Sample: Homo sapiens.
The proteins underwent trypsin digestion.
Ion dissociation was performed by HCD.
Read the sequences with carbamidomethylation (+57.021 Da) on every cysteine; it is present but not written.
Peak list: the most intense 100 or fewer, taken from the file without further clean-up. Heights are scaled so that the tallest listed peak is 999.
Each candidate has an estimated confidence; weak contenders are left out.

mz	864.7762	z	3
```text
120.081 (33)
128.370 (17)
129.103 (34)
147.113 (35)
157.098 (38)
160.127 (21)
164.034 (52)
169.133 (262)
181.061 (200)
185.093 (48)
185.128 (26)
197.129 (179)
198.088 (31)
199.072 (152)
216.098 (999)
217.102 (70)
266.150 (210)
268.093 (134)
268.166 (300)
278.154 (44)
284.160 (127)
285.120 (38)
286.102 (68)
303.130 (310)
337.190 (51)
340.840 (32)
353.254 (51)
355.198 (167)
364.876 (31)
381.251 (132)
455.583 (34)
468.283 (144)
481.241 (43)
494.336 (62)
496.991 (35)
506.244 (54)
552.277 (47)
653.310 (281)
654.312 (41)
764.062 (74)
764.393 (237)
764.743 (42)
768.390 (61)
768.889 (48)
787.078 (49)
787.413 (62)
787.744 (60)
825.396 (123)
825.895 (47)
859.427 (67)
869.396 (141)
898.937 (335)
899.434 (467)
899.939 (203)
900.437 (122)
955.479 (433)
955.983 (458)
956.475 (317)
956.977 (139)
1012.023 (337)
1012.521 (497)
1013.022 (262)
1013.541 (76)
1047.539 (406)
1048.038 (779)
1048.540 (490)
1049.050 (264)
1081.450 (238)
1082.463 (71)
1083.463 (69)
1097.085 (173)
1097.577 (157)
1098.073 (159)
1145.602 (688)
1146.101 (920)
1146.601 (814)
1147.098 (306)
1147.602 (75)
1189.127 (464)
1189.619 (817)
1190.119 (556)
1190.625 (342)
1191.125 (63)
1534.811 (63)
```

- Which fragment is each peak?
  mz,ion
147.113,y1 +K
278.154,y2 +M
506.244,y5 +GGN
653.310,y6 +F
825.396,y15(2+)
898.937,y16(2+) +F
955.479,y17(2+) +L
1012.023,y18(2+) +L
1047.539,y19(2+) +A
1097.085,y20(2+) +V
1145.602,y21(2+) +P
1189.127,y22(2+) +S
216.098,b2 +SQ
303.130,b3 +S
129.103,y1-H2O
198.088,b2-H2O
199.072,b2-NH3
285.120,b3-H2O
286.102,b3-NH3
481.241,b5-H2O
552.277,b6-H2O
157.098,int(SP-CO)
169.133,int(PV-CO)
185.093,int(SP)
185.128,int(AL)
197.129,int(PV)
266.150,int(SPV-H2O)
268.166,int(PVA)
284.160,int(SPV)
355.198,int(SPVA)
381.251,int(PVAL)
494.336,int(PVALL)
120.081,immonium F
217.102,b2 M+1
654.312,y6 M+1
825.895,y15(2+) M+1
899.434,y16(2+) M+1
899.939,y16(2+) M+2
900.437,y16(2+) M+3
955.983,y17(2+) M+1
1012.521,y18(2+) M+1
1013.022,y18(2+) M+2
1048.038,y19(2+) M+1
1048.540,y19(2+) M+2
1049.050,y19(2+) M+3
1097.577,y20(2+) M+1
1098.073,y20(2+) M+2
1146.101,y21(2+) M+1
1146.601,y21(2+) M+2
1147.098,y21(2+) M+3
1189.619,y22(2+) M+1
1190.119,y22(2+) M+2
1190.625,y22(2+) M+3

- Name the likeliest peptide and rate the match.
  SQSPVALLFDALLRPDTDFGGNMK
Certainty: near certain, 99%
Competing matches: none

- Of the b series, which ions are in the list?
  b2 and b3.